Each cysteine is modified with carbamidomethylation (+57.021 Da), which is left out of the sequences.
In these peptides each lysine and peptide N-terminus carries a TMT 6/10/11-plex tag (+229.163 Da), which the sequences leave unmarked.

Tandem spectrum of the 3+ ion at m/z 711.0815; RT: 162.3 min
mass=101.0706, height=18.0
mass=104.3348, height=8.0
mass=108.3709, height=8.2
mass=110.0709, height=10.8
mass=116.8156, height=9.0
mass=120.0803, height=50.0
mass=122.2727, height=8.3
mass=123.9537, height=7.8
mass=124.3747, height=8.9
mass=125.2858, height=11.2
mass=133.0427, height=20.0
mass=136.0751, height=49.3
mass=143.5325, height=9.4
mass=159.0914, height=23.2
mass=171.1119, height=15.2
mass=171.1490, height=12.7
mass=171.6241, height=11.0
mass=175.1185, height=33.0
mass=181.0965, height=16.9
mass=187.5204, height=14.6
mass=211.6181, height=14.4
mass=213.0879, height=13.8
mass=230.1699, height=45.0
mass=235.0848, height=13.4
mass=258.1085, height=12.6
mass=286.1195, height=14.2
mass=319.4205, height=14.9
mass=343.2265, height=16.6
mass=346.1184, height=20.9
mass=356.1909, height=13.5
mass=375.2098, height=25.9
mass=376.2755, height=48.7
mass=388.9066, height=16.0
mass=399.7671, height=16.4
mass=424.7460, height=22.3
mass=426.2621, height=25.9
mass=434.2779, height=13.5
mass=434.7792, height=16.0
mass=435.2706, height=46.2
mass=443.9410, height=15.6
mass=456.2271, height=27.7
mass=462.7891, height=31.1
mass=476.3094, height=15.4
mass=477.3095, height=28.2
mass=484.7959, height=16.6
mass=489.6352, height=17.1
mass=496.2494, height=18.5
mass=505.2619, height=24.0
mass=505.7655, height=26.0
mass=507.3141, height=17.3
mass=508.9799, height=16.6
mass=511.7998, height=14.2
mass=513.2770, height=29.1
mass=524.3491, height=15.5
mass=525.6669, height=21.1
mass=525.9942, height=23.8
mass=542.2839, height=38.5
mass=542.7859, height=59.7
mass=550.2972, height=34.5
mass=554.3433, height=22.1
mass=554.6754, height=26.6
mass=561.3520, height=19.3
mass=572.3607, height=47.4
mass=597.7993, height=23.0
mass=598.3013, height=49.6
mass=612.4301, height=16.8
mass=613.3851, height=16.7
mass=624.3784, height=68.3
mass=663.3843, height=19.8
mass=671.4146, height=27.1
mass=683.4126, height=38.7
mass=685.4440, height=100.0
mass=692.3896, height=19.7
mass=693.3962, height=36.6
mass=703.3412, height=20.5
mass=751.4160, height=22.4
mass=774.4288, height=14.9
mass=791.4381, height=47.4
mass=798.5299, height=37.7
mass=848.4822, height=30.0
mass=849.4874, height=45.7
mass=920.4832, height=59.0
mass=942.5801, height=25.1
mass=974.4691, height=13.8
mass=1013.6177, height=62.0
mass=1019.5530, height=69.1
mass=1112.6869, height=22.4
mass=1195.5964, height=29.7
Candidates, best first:
- LQTLISGAVVEQLDFLR (near certain, 99%)
Elemental formula: C94[13C]4H164N23[15N]O28
Theoretical neutral mass: 2130.2251 Da
Intensity explained: 31%
Bonds covered: 12 of 16
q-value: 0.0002
Identified fragments: {"b4": 685.4440, "y8": 1019.5530, "b8": 1013.6177, "y7": 920.4832, "immonium F": 120.0803, "b3": 572.3607, "y6": 791.4381, "y3": 435.2706, "whole tag": 230.1699, "b5": 798.5299, "y4": 550.2972, "y1": 175.1185, "b7": 942.5801, "b9": 1112.6869, "y5": 663.3843, "immonium Q": 101.0706}

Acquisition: Sample species: Felis catus. The sample: material: kidney cortex. Proteins were proteolysed with trypsin. Instrument used: Orbitrap Fusion Lumos.